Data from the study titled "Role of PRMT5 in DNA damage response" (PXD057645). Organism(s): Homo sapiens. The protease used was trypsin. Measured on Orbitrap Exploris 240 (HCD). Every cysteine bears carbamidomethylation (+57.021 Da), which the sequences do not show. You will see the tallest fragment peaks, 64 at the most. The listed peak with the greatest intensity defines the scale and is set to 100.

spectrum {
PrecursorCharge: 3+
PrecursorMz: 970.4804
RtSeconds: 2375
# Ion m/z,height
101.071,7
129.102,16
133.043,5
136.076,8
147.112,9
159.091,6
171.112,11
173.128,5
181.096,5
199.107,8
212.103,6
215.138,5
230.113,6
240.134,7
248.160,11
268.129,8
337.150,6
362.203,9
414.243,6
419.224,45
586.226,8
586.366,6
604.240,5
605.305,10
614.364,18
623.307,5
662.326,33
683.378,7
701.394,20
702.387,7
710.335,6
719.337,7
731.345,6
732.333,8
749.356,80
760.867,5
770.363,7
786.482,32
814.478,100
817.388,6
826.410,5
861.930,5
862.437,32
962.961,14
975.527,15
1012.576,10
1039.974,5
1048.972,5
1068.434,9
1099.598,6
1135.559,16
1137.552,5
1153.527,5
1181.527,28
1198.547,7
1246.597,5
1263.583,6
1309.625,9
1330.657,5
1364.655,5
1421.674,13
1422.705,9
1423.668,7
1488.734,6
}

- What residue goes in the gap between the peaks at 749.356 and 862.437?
  Delta = 113.081; match: leucine or isoleucine (L/I) (residue mass 113.084).

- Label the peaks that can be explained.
  147.112 is y1 +K, 248.160 is y2 +T, 362.203 is y3 +N, 419.224 is y4 +G, 605.305 is y5 +W, 662.326 is y6 +G, 749.356 is y7 +S, 862.437 is y8 +I, 975.527 is y9 +L, 1135.559 is y10 +C, 1364.655 is y12 +TQ, 1421.674 is y13 +G, 414.243 is b4, 614.364 is b6 +SI, 701.394 is b7 +S, 814.478 is b8 +L, 1012.576 is b10 +PT, 1099.598 is b11 +S, 1330.657 is b13 +CA, 1488.734 is b15 +SA, 129.102 is y1-H2O, 731.345 is y7-H2O, 732.333 is y7-NH3, 1246.597 is y11-NH3, 623.307 is y11-H2O^2, 817.388 is y16-NH3^2, 1039.974 is y20-NH3^2, 683.378 is b7-H2O, 586.366 is a6, 786.482 is a8, 171.112 is internal VA, 181.096 is internal PT-H2O, 199.107 is internal PT, 212.103 is internal TQ-H2O, 230.113 is internal TQ, 604.240 is internal PTSCAS, 101.071 is imm. Q, 133.043 is imm. C(cam), 159.091 is imm. W

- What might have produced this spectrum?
  - SRVASISLPTSCASAGTQCLISGWGNTK - 0.99

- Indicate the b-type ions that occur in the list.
  b4, b6, b7, b8, b10, b11, b13 and b15.